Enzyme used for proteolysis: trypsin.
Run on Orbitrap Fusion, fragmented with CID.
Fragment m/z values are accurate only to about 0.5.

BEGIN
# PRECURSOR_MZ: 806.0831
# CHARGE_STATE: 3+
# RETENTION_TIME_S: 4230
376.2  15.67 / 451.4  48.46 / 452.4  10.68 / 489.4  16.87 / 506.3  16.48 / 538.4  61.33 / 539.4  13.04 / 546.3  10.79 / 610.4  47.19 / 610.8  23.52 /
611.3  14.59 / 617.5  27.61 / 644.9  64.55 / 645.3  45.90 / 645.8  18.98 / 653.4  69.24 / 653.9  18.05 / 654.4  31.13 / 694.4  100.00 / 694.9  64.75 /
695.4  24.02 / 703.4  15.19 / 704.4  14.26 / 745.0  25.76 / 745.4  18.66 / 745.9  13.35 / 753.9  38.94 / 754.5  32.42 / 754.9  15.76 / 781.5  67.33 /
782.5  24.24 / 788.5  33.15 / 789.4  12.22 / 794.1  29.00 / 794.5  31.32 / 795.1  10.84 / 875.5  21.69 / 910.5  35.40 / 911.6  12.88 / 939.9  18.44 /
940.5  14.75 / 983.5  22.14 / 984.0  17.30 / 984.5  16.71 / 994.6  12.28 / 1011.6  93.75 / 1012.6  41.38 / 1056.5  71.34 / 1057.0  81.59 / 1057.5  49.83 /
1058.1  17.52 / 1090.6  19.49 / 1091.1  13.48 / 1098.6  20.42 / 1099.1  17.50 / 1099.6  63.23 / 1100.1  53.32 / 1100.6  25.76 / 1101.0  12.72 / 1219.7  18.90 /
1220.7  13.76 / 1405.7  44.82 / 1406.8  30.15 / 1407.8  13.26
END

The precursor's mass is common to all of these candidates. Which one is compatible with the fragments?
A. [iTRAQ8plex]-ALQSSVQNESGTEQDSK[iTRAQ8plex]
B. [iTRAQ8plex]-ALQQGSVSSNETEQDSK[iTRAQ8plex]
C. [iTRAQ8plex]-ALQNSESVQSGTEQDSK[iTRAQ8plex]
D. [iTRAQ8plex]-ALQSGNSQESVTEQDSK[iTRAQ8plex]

It is D, [iTRAQ8plex]-ALQSGNSQESVTEQDSK[iTRAQ8plex]. Matched b and y ion counts: 12 for A, 12 for B, 11 for C and 15 for D.

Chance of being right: 99%
Marked peaks:
376.2 b1+
451.4 y1+
452.4 y1+ M+1
489.4 b2+
506.3 y6++
538.4 y2+
539.4 y2+ M+1
610.4 b9++
617.5 b3+
644.9 b10-H2O++
653.4 y3+
653.9 b10++
694.4 b11-H2O++
703.4 b11++
745.0 b12-H2O++
753.9 b12++
781.5 y4+
782.5 y4+ M+1
875.5 b6+
910.5 y5+
911.6 y5+ M+1
939.9 b15++
983.5 b16++
994.6 y6-NH3+
1011.6 y6+
1012.6 y6+ M+1
1090.6 b8+
1219.7 b9+
1220.7 b9+ M+1
1405.7 b11+
1406.8 b11+ M+1